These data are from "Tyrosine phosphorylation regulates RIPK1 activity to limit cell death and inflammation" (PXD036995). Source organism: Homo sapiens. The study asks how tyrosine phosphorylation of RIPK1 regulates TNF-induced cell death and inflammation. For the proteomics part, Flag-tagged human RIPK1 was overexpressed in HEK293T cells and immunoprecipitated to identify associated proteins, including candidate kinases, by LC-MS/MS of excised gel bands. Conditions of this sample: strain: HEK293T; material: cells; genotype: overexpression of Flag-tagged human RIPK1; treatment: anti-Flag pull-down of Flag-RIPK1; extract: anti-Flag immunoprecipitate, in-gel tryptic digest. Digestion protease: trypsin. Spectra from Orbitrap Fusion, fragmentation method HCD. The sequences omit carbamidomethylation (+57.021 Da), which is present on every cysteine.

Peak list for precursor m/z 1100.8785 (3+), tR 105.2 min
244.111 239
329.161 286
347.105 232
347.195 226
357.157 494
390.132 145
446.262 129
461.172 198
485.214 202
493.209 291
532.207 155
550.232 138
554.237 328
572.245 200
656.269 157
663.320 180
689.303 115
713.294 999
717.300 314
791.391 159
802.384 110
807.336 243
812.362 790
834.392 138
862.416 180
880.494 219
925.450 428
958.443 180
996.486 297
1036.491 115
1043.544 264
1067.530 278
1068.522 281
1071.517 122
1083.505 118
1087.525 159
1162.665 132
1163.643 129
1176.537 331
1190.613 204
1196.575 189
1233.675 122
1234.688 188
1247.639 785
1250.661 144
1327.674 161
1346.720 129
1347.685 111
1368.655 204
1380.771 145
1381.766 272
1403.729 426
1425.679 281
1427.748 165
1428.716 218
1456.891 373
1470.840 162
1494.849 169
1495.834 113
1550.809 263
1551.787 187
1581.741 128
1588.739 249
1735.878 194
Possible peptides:
1. AFMEALQAGADISM(+15.99)IGQFGVGFYSAYLVAEK: highly likely
Chemical formula: C151H226N34O45S2
Theoretical neutral mass: 3299.5883 Da
Matched intensity: 23%
Bond coverage: 14 of 30
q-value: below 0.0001
Measured neutral mass: 3299.614 Da
Explained peaks: 347.195 [y3], 446.262 [y4], 550.232 [b5], 663.320 [b6], 791.391 [b7], 862.416 [b8], 880.494 [y8], 1043.544 [y9], 1190.613 [y10], 1247.639 [y11], 1346.720 [y12], 1403.729 [y13], 1550.809 [y14], 1735.878 [y16]